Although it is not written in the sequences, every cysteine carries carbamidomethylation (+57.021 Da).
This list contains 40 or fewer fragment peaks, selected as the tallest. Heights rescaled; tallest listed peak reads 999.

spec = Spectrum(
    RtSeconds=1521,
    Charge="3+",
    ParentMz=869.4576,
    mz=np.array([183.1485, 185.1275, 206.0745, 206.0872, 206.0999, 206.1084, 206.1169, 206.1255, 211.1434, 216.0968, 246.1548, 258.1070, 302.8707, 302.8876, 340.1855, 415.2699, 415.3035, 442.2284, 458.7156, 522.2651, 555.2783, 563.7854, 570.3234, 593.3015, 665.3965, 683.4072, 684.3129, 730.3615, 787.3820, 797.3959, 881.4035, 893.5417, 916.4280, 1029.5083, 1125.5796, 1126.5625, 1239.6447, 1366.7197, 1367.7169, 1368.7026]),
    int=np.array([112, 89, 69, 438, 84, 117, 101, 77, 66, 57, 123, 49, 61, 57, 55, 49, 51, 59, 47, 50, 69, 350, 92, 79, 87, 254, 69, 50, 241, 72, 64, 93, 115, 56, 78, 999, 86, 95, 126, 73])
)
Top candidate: IAAGEKIPLSQEEIPLQ(deam)GHAFEAR with an M+1 precursor
Confidence in the match: strong, 90%
Chemical formula: C116H185N31O37 | Theoretical neutral mass: 2604.3548 Da | Intensity explained: 71% | Backbone bonds with an ion: 14 of 23 | Order not shown by the fragments: I1-A2, A3-E5, P8-L9, S10-E13, F21-E22, A23-R24
Fragment matches: 246.1548 [y2]; 522.2651 [y4]; 593.3015 [y5]; 730.3615 [y6]; 787.3820 [y7]; 916.4280 [y8]; 458.7156 [y8^2]; 1029.5083 [y9]; 1126.5625 [y10]; 563.7854 [y10^2]; 1239.6447 [y11]; 185.1275 [b2]; 442.2284 [b5]; 570.3234 [b6]; 683.4072 [b7]; 893.5417 [b9]; 1366.7197 [b13]; 665.3965 [b7-H2O]; 183.1485 [internal IP-CO]; 211.1434 [internal IP]; 216.0968 [internal SQ]; 258.1070 [internal QE]; 340.1855 [internal EIP]; 555.2783 [internal PLSQE]; 1367.7169 [b13 isotope]

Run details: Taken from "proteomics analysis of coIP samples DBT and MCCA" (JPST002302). The sample originates from Mus musculus. The enzyme used for digestion was trypsin. Instrument = Q Exactive; fragmentation = HCD.